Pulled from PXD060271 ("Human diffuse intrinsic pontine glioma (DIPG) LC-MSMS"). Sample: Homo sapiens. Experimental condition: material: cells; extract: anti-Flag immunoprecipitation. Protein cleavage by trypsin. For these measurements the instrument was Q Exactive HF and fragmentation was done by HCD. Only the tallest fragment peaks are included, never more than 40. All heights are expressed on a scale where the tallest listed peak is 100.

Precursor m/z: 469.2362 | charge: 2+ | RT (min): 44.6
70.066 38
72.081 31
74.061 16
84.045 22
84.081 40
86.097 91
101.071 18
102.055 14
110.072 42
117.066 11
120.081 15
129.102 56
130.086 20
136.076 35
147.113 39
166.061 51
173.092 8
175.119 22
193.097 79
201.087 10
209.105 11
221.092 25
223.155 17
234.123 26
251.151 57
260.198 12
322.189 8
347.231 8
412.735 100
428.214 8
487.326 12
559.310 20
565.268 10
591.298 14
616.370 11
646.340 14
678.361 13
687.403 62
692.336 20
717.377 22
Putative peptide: GYASPDLSK, 0.98
Monoisotopic mass: 936.4553 Da
Mass error: +2.8 ppm
Share of listed intensity explained: 43%
Backbone bonds with an ion: 5 of 8
Residues whose order the peaks leave open: G1-Y2, P5-D6, L7-S8
Annotation: 86.097 [immonium L/I], 193.097 [a2], 129.102 [y1-H2O], 84.081 [immonium K-NH3], 147.113 [y1], 70.066 [immonium P], 136.076 [immonium Y], 221.092 [b2], 717.377 [y7], 130.086 [y1-NH3], 559.310 [y5], 646.340 [y6], 347.231 [y3]